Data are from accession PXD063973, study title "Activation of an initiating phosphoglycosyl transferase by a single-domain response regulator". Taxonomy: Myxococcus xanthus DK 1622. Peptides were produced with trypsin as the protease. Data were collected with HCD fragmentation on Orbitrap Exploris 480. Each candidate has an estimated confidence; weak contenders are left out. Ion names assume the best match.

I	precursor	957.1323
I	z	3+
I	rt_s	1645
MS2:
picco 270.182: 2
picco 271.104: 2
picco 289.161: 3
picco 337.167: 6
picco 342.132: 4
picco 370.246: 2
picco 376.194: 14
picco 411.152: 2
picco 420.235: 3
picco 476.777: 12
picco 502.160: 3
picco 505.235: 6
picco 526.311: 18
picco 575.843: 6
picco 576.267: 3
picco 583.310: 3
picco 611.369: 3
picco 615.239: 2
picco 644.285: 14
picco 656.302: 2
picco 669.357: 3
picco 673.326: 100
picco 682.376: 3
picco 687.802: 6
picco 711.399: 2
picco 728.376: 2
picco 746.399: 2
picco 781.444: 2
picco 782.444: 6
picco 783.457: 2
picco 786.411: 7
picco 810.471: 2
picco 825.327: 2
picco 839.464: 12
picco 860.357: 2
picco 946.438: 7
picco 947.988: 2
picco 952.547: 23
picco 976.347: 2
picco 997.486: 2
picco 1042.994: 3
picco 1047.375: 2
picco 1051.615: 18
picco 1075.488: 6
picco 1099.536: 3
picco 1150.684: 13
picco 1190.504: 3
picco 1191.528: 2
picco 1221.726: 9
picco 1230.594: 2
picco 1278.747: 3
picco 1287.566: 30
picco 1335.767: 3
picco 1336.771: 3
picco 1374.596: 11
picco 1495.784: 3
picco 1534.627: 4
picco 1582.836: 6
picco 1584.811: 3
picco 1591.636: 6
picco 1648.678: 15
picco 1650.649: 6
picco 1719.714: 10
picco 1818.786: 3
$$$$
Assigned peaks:
y2 +NR: 289.16
y3 +S: 376.19
y4 +E: 505.24
y5 +A: 576.27
y6 +P: 673.33
y6++: 337.17
y7 +I: 786.41
y8 +C[Carbamidomethyl]: 946.44
y9 +E: 1075.49
y10 +D: 1190.50
y11 +P: 1287.57
y11++: 644.29
y12 +S: 1374.60
y12++: 687.80
y13 +C[Carbamidomethyl]: 1534.63
y14 +G: 1591.64
y15 +G: 1648.68
y16 +A: 1719.71
y16++: 860.36
y17 +V: 1818.79
b4: 370.25
b7 +PSD: 669.36
b8 +I: 782.44
b9 +G: 839.46
b9++: 420.24
b10 +L: 952.55
b10++: 476.78
b11 +V: 1051.62
b11++: 526.31
b12 +V: 1150.68
b12++: 575.84
b13 +A: 1221.73
b13++: 611.37
b14 +G: 1278.75
b15 +G: 1335.77
b16 +C[Carbamidomethyl]: 1495.78
b17 +S: 1582.84
y6-NH3: 656.30
int. GLV: 270.18
int. PDE: 342.13
int. PDEC[Carbamidomethyl]: 502.16
int. PSDIGL: 583.31
b15 13C: 1336.77
Suggested sequence: AGLKPSDIGLVVAGGC[Carbamidomethyl]SPDEC[Carbamidomethyl]IPAESNR (99%)
Matched intensity: 89%
Backbone bonds with an ion: 21 of 27
Organism: Myxococcus xanthus
Stretches of unproven order: A1-K4, P5-D7, N27-R28